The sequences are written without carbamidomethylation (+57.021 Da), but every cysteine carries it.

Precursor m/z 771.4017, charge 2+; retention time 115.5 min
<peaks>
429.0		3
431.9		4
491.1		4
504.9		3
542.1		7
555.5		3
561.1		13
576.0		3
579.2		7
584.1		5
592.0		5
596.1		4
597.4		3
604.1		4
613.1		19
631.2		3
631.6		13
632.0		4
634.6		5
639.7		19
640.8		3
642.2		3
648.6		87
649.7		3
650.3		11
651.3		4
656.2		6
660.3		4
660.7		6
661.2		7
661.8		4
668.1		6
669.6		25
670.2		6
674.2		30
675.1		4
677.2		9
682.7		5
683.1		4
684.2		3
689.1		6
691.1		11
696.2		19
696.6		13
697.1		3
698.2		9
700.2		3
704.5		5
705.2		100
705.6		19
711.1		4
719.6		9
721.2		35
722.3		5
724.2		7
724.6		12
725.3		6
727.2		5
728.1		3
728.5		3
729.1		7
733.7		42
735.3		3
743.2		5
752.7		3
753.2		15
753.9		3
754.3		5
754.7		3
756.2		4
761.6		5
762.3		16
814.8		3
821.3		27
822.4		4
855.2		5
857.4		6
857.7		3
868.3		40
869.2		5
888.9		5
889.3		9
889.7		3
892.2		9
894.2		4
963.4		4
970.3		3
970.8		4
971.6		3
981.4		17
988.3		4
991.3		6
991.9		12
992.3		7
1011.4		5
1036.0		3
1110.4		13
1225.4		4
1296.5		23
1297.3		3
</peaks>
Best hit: HLSQLAAFLEDALGG (firm, 99%)
Modifications: none | Elemental formula: C69H108N18O22 | Monoisotopic mass: 1540.7886 Da | Precursor error: +0.2 ppm | Matched intensity: 51% | Backbone bonds with an ion: 10 of 14 | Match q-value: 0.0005 | Measured neutral mass: 1540.789 Da | Residues whose order the peaks leave open: H1-L5
Labelled peaks: 561.1 = y6+, 579.2 = b5+, 648.6 = b12++, 650.3 = b6+, 651.3 = b6+ M+1, 656.2 = y7-H2O+, 674.2 = y7+, 675.1 = y7+ M+1, 705.2 = b13++, 721.2 = b7+, 722.3 = b7+ M+1, 733.7 = b14++, 762.3 = precursor-H2O++, 821.3 = y8+, 822.4 = y8+ M+1, 868.3 = b8+, 869.2 = b8+ M+1, 892.2 = y9+, 981.4 = b9+, 1110.4 = b10+, 1225.4 = b11+, 1296.5 = b12+

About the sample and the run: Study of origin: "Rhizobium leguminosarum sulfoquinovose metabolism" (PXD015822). The sample was sourced from Rhizobium cf. leguminosarum. Experimental condition: material: whole cell lysate; treatment: sulfoquinovose. Proteins were proteolysed with trypsin. These are CID spectra acquired on LTQ Orbitrap Elite. Fragments were measured at unit resolution, so match them within 0.5 m/z.